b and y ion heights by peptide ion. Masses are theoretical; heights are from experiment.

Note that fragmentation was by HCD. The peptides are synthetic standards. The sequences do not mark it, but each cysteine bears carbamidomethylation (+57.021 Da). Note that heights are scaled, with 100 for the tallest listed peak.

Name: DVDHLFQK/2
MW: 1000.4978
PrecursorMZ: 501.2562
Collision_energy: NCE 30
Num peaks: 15
147.113 79 y1
215.103 47 b2
275.171 19 y2
330.130 40 b3
336.695 28 y5++
394.208 60 y6++
422.240 47 y3
443.743 38 y7++
467.188 64 b4
535.324 40 y4
580.273 87 b5
672.383 40 y5
727.341 81 b6
787.410 100 y6
855.400 32 b7

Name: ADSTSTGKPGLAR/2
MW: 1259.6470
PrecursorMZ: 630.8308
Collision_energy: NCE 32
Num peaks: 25
175.119 10 y1
187.071 16 b2
246.156 4 y2
274.103 10 b3
321.208 1 y6++
349.719 1 y7++
359.240 1 y3
375.151 4 b4
400.243 6 y8++
416.262 4 y4
443.759 17 y9++
462.183 2 b5
494.283 16 y10++
513.314 100 y5
537.799 48 y11++
595.312 16 y12++
641.409 11 y6
698.431 47 y7
748.347 3 b8
799.478 41 y8
845.400 1 b9
886.510 43 y9
987.558 10 y10
1074.590 7 y11
1086.543 1 b12

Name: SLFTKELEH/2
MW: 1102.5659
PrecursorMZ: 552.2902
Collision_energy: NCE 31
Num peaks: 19
156.077 94 y1
201.123 61 b2
264.127 3 y4++
285.119 14 y2
328.174 5 y5++
348.192 14 b3
378.698 14 y6++
398.203 15 y3
449.239 6 b4
452.232 98 y7++
508.774 18 y8++
527.246 27 y4
577.334 3 b5
655.341 44 y5
706.377 12 b6
756.389 80 y6
819.461 8 b7
903.457 100 y7
948.504 15 b8

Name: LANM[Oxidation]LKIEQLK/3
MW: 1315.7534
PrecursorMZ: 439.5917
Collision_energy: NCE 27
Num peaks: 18
147.113 19 y1
185.128 23 b2
260.197 16 y2
344.197 10 b6++
379.742 1 y6++
388.255 14 y3
436.284 2 y7++
509.802 17 y8++
517.298 64 y4
529.289 1 b9++
566.823 23 y9++
602.342 50 y10++
630.382 100 y5
687.386 12 b6
758.477 4 y6
800.470 2 b7
871.561 2 y7
1057.571 2 b9

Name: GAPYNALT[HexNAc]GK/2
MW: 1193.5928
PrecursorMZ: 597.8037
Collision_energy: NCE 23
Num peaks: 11
129.066 7 b2
226.119 5 b3
508.261 2 y3
533.774 100 y8++
574.262 5 b6
621.345 4 y4
687.346 9 b7
692.383 5 y5
806.425 10 y6
969.489 6 y7
1066.542 7 y8

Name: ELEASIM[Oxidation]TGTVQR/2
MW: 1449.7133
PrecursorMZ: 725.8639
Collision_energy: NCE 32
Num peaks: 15
175.119 20 y1
243.134 32 b2
303.178 18 y2
372.177 22 b3
402.246 10 y3
404.703 10 y7++
503.294 7 y4
540.279 8 y10++
560.315 39 y5
661.363 53 y6
808.398 100 y7
921.482 39 y8
1008.514 46 y9
1079.551 38 y10
1208.594 17 y11

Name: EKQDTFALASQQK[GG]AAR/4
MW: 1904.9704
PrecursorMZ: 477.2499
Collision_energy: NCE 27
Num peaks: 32
175.119 15 y1
246.156 19 y2
258.145 4 b2
280.169 5 y4++
301.643 2 b5++
317.193 34 y3
325.177 2 y8+++
344.198 4 y5++
362.872 7 y9+++
375.177 3 b6++
386.203 3 b3
386.551 2 y10+++
408.228 11 y6++
410.695 6 b7++
435.574 3 y11+++
451.744 75 y7++
467.237 2 b8++
487.262 100 y8++
501.230 7 b4
543.804 78 y9++
559.331 35 y4
579.323 64 y10++
602.278 17 b5
652.857 8 y11++
674.331 3 b12++
687.390 45 y5
749.346 12 b6
815.448 14 y6
820.384 19 b7
902.480 37 y7
933.468 3 b8
973.517 24 y8

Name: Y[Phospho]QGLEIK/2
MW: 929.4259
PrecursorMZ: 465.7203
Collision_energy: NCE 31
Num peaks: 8
147.113 28 y1
260.197 42 y2
372.096 16 b2
389.239 13 y3
429.117 5 b3
502.324 5 y4
559.345 100 y5
687.404 7 y6

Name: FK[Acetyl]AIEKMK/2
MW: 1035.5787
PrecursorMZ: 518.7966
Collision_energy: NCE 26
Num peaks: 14
147.113 11 y1
278.153 7 y2
318.181 51 b2
389.218 19 b3
406.248 10 y3
445.262 24 y7++
502.302 6 b4
535.291 12 y4
631.345 6 b5
648.375 19 y5
719.412 100 y6
759.440 2 b6
889.518 9 y7
890.480 11 b7

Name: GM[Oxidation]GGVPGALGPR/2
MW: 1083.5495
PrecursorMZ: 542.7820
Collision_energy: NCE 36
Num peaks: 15
175.119 1 y1
205.064 9 b2
262.086 3 b3
272.172 1 y2
319.107 7 b4
329.193 4 y3
334.198 11 y7++
418.175 2 b5
442.277 2 y4
513.314 2 y5
570.336 5 y6
667.389 100 y7
766.457 4 y8
823.478 5 y9
880.500 29 y10

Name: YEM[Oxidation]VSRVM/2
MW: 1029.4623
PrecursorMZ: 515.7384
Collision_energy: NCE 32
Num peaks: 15
150.058 11 y1
249.127 6 y2
293.113 43 b2
369.685 7 y6++
391.679 10 b6++
405.228 12 y3
434.207 2 y7++
440.149 23 b3
492.260 78 y4
539.217 8 b4
591.328 88 y5
738.364 100 y6
782.350 6 b6
867.406 34 y7
881.419 2 b7